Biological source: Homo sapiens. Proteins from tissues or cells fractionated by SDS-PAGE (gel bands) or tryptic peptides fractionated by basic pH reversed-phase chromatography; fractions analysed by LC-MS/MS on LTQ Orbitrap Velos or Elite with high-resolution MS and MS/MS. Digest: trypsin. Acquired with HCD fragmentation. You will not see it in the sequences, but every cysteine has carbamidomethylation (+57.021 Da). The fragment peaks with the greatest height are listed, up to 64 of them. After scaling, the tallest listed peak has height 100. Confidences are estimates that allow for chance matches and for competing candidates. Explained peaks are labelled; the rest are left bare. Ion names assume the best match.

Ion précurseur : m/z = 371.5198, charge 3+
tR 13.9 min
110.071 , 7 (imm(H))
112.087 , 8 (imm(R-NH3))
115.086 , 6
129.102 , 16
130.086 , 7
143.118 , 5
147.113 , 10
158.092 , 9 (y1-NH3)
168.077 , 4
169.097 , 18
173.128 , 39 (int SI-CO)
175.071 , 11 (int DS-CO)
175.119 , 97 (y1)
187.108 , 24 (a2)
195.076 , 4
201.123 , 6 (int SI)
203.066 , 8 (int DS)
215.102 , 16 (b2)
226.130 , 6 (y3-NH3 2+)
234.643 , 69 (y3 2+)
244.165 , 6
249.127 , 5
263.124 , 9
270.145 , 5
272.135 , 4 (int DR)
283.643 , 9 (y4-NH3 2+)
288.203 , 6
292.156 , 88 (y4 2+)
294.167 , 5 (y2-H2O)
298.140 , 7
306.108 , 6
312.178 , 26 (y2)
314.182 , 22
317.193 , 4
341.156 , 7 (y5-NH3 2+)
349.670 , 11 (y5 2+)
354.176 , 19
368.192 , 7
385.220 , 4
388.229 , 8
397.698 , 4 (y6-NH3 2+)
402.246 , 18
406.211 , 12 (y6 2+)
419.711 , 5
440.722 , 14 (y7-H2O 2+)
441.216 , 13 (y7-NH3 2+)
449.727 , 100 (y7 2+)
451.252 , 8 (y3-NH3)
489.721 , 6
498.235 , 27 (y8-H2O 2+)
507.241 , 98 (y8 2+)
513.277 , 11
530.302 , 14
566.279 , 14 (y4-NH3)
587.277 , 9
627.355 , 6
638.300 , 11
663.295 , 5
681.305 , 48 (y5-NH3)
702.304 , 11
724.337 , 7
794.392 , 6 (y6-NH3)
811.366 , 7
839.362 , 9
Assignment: VDSIDDRHR - firm, 99%
Modified residues: none | Molecular formula: C44H73N17O17 | Calculated monoisotopic mass: 1111.5370 Da | Matched intensity: 73% | Bonds covered: 8 of 8 | Organism: Homo sapiens | Neutral mass: 1111.538 Da